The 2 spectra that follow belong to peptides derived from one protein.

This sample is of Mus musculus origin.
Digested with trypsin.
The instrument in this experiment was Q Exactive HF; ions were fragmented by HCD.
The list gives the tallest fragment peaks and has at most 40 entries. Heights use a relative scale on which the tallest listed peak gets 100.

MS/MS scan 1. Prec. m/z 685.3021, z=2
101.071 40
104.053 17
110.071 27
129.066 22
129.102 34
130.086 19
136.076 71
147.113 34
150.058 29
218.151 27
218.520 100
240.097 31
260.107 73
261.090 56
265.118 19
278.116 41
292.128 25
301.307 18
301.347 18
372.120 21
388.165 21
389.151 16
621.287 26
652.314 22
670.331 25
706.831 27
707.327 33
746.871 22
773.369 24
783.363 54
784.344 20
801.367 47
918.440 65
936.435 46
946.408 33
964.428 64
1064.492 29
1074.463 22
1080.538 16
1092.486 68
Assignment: EQQRQMYQQM 99%
Assigned peaks: 260.107 is y2-H2O | 136.076 is immonium Y | 1092.486 is b8 | 964.428 is b7 | 261.090 is y2-NH3 | 783.363 is b6-H2O | 801.367 is b6 | 936.435 is a7 | 278.116 is y2 | 101.071 is immonium Q | 946.408 is b7-H2O | 240.097 is b2-H2O | 1064.492 is a8 | 150.058 is y1 | 292.128 is internal YQ | 670.331 is b5 | 773.369 is a6 | 652.314 is b5-H2O | 388.165 is y3-H2O | 784.344 is b6-NH3 | 104.053 is immonium M | 389.151 is y3-NH3

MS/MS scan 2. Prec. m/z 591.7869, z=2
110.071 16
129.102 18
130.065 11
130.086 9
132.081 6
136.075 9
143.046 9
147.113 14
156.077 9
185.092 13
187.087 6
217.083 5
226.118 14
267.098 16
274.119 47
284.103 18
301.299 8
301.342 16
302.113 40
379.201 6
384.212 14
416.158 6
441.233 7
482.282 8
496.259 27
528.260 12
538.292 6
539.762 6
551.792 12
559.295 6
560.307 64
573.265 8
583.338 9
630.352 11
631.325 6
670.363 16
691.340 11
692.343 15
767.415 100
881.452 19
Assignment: DWNPSTARVH 99%
Assigned peaks: 767.415 is y7 | 274.119 is a2 | 302.113 is b2 | 881.452 is y8 | 284.103 is b2-H2O | 670.363 is y6 | 110.071 is immonium H | 384.212 is y7^2 | 185.092 is internal PS | 156.077 is y1 | 583.338 is y5 | 482.282 is y4 | 441.233 is y8^2 | 416.158 is b3

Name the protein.
WD repeat-containing protein 47 (Wdr47, Q8CGF6).

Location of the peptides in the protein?
DWNPSTARVH (154-163), EQQRQMYQQM (445-454).

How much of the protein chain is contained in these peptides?
20/920 residues (2%).